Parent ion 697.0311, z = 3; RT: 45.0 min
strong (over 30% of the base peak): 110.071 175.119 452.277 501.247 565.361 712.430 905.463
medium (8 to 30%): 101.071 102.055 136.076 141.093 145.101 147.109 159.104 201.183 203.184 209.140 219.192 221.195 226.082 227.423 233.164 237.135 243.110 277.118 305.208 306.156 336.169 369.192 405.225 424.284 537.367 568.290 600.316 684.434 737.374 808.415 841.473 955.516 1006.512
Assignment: [iTRAQ8plex]-FLFENQTPAHVYYR
Chance of being right: 99%
Elemental formula: C92[13C]7H141N24[15N]O25
Calculated mass: 2088.0736 Da
Share of listed intensity explained: 82%
Cleavages seen: 12 of 13
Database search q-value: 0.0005
Residues the ladder does not order: none
Fragment matches:
immonium Q 101.071
immonium E 102.055
immonium H 110.071
immonium Y 136.076
y1 175.119
internal HV-CO 209.140
internal HV 237.135
internal NQ 243.110
internal FE 277.118
internal PAH 306.156
y5²⁺ 369.192
internal PAHV 405.225
a1 424.284
b1 452.277
y3 501.247
a2 537.367
b2 565.361
internal PAHVY 568.290
y4 600.316
a3 684.434
b3 712.430
y5 737.374
y6 808.415
b4 841.473
y7 905.463
b5 955.516
y8 1006.512

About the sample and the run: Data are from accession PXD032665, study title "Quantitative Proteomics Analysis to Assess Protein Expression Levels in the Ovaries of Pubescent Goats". The specimen is from Capra hircus. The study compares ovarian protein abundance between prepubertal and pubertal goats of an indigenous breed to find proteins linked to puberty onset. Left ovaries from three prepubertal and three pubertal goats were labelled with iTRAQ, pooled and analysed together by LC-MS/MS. The sample: strain: Anhui white goat; material: ovary; itraq mix: prepubertal and pubertal ovaries. The proteins had been digested by trypsin. MS used: Q Exactive HF.